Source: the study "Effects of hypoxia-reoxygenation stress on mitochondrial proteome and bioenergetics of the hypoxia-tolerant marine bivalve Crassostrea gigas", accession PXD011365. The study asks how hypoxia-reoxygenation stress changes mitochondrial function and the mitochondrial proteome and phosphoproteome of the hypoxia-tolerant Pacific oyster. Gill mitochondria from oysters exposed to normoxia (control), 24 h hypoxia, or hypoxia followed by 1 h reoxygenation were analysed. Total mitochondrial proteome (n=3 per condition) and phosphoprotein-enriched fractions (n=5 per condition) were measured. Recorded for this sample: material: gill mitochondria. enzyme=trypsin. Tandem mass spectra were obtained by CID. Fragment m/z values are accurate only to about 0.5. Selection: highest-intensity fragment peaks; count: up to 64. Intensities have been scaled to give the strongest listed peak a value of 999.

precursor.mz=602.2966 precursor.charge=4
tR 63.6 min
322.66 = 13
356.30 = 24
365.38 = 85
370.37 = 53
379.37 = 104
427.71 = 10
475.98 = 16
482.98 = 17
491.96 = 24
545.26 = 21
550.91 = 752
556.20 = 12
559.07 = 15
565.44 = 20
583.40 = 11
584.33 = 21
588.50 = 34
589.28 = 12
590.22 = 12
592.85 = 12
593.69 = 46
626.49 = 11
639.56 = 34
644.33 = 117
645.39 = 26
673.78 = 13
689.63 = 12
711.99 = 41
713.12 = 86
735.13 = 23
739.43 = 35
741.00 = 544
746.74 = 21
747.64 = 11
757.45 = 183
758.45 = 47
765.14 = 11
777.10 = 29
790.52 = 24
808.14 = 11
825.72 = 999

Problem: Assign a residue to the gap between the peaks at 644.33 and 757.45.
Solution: Spacing 113.12 -> leucine or isoleucine (L/I), residue mass 113.08.

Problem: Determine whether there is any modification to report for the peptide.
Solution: No, nothing to report.

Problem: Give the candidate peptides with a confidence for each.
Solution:
#1 DASDRVIPQFEEQWDKEVSK (confident)

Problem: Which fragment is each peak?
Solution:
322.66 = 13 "unassigned"
356.30 = 24 "unassigned"
365.38 = 85 "unassigned"
370.37 = 53 "unassigned"
379.37 = 104 "b7²⁺"
427.71 = 10 "unassigned"
475.98 = 16 "unassigned"
482.98 = 17 "unassigned"
491.96 = 24 "b9²⁺"
545.26 = 21 "b5"
550.91 = 752 "y13³⁺"
556.20 = 12 "unassigned"
559.07 = 15 "unassigned"
565.44 = 20 "unassigned"
583.40 = 11 "unassigned"
584.33 = 21 "unassigned"
588.50 = 34 "y14³⁺"
589.28 = 12 "unassigned"
590.22 = 12 "unassigned"
592.85 = 12 "unassigned"
593.69 = 46 "unassigned"
626.49 = 11 "unassigned"
639.56 = 34 "y10²⁺"
644.33 = 117 "b6"
645.39 = 26 "b6 13C"
673.78 = 13 "unassigned"
689.63 = 12 "unassigned"
711.99 = 41 "unassigned"
713.12 = 86 "y11²⁺"
735.13 = 23 "unassigned"
739.43 = 35 "b7-H2O"
741.00 = 544 "y18³⁺"
746.74 = 21 "unassigned"
747.64 = 11 "unassigned"
757.45 = 183 "b7"
758.45 = 47 "unassigned"
765.14 = 11 "unassigned"
777.10 = 29 "y12²⁺"
790.52 = 24 "unassigned"
808.14 = 11 "unassigned"
825.72 = 999 "y13²⁺"